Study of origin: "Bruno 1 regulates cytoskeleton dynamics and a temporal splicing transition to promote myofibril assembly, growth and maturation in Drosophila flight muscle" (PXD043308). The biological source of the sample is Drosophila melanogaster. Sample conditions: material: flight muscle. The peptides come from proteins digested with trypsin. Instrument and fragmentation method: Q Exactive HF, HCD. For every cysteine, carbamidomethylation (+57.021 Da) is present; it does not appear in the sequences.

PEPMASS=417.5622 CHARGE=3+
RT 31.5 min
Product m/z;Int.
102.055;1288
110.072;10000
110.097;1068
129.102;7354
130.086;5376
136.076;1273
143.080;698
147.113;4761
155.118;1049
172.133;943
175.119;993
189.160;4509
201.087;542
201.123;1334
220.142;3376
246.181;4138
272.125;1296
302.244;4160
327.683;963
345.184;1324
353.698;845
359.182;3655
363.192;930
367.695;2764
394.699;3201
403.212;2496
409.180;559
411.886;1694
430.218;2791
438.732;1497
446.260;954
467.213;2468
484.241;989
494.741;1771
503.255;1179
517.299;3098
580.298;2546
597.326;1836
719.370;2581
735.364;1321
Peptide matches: {"[+26.0157]-KAEELHAAEVK": "good"}
Theoretical neutral mass: 1249.6667 Da
Precursor error: -1.5 ppm
Share of listed intensity explained: 74%
Fragment ions:
| m/z | ion |
|---|---|
| 147.11 | y1 |
| 246.18 | y2 |
| 446.26 | y4 |
| 517.30 | y5 |
| 327.68 | y6++ |
| 155.12 | b1 |
| 484.24 | b4 |
| 597.33 | b5 |
| 367.70 | b6++ |
| 403.21 | b7++ |
| 438.73 | b8++ |
| 503.26 | b9++ |
| 129.10 | y1-H2O |
| 130.09 | y1-NH3 |
| 467.21 | b4-NH3 |
| 580.30 | b5-NH3 |
| 359.18 | b6-NH3++ |
| 394.70 | b7-NH3++ |
| 430.22 | b8-NH3++ |
| 494.74 | b9-NH3++ |
| 411.89 | parent-NH3+++ |
| 143.08 | internal-AA |
| 201.09 | internal-AE |
| 272.13 | internal-AAE |
| 102.06 | Imm-E |
| 110.07 | Imm-H |